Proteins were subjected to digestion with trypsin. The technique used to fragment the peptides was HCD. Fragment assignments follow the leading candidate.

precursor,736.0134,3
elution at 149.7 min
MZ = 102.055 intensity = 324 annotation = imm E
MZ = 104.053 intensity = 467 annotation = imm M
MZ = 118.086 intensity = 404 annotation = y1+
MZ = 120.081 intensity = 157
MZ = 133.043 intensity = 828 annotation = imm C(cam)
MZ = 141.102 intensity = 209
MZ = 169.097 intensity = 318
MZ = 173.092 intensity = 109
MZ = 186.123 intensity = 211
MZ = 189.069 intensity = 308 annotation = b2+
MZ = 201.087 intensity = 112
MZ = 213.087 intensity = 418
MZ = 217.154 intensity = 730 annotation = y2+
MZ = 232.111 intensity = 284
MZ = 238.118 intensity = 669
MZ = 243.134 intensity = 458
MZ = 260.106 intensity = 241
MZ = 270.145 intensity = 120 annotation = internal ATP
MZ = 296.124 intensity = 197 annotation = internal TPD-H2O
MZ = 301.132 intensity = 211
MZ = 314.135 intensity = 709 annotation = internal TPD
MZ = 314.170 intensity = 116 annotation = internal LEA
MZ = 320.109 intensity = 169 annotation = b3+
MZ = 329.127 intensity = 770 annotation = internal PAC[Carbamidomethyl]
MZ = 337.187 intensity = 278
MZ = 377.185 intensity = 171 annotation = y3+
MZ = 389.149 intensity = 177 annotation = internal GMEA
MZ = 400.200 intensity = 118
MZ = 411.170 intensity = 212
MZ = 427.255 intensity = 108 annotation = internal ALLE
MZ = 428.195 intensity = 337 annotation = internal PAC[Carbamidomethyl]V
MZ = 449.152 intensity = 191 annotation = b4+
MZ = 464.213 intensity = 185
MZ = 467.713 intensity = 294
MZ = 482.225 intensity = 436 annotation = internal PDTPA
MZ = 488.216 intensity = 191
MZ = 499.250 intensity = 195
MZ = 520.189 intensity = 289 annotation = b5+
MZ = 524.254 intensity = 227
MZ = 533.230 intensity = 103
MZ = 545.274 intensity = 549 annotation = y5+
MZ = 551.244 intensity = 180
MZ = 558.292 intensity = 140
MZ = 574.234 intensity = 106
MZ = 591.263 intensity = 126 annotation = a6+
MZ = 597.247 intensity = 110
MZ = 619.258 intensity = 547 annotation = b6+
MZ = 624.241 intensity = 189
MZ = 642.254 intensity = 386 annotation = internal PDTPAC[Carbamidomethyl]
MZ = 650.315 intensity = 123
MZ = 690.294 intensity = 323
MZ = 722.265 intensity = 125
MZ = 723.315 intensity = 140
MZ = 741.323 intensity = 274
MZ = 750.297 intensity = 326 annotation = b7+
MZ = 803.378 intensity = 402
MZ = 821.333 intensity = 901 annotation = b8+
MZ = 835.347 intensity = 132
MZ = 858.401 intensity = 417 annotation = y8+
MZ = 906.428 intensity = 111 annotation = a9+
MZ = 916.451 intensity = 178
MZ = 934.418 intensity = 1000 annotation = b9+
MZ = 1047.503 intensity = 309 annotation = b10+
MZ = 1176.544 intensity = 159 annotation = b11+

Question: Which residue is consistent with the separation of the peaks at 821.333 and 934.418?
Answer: A gap of 113.085 fits leucine or isoleucine (L/I), residue mass 113.084.

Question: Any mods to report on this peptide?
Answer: Modified: yes (carbamidomethylation on C19).

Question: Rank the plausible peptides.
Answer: MGMEAVMALLEATPDTPAC[Carbamidomethyl]VV
Match confidence: 99%
Alternative assignments: none

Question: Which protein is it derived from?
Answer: ATP-dependent 6-phosphofructokinase, liver type (PFKL, P17858), residues 316 to 336.

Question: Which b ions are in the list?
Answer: b2, b3, b4, b5, b6, b7, b8, b9, b10 and b11.

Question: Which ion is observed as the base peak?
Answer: For m/z 934.418, the assignment is b9+: the first 9 residues (MGMEAVMAL), charge 1+.

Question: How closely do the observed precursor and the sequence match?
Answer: Using the theoretical m/z of 736.0136, one obtains an error of -0.3 ppm.